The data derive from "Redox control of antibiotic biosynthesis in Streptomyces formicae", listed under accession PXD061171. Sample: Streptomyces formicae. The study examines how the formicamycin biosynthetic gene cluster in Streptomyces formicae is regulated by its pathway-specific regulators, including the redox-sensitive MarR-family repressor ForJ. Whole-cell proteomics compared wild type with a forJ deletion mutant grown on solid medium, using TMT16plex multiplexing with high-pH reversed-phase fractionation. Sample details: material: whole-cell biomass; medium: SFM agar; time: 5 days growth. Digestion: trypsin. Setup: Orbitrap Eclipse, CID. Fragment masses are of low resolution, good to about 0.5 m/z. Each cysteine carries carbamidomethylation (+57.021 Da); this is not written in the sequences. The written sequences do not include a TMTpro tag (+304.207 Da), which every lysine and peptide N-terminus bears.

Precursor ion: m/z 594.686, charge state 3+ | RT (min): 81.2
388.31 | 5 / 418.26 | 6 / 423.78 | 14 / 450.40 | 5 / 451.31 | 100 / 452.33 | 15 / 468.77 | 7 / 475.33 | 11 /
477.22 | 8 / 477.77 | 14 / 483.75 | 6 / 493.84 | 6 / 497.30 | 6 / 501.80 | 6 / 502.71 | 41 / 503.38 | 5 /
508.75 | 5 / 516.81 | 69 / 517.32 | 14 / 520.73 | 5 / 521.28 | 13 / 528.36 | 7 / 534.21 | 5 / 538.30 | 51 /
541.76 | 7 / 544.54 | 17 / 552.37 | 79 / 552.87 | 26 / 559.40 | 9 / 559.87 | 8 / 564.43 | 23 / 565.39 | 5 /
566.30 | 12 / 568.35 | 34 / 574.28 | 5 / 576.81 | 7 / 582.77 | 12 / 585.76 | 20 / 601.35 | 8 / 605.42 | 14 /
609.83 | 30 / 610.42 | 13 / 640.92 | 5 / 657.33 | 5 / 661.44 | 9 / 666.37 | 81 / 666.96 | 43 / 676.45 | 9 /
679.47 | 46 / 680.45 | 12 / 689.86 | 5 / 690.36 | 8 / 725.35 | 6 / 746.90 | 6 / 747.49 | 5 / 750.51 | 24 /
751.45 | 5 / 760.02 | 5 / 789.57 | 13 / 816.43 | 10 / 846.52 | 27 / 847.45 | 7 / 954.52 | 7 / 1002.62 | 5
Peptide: AATQLGWADLK - almost certain, 99%
Modified residues: only the fixed ones
Intensity explained: 53%
Cleavages seen: 7 of 10
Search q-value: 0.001
From protein: Aminopeptidase (KY5_1803c, A0A291Q4Z8)
Species: Streptomyces formicae
Observed mass: 1781.036 Da
Specificity: one end was not made by the enzyme
Residues the ladder does not order: A1-Q4
Ions assigned: 451.31 y1, 666.37 b10^2, 552.37 b8^2, 516.81 b7^2, 679.47 y3, 609.83 b9^2, 846.52 b6, 750.51 y4, 564.43 y2, 452.33 y1 13C, 423.78 b6^2, 789.57 b5, 680.45 y3 13C, 676.45 b4, 661.44 y3-H2O, 847.45 b6 13C, 468.77 y5^2, 497.30 y6^2, 751.45 y4 13C, 565.39 y2 13C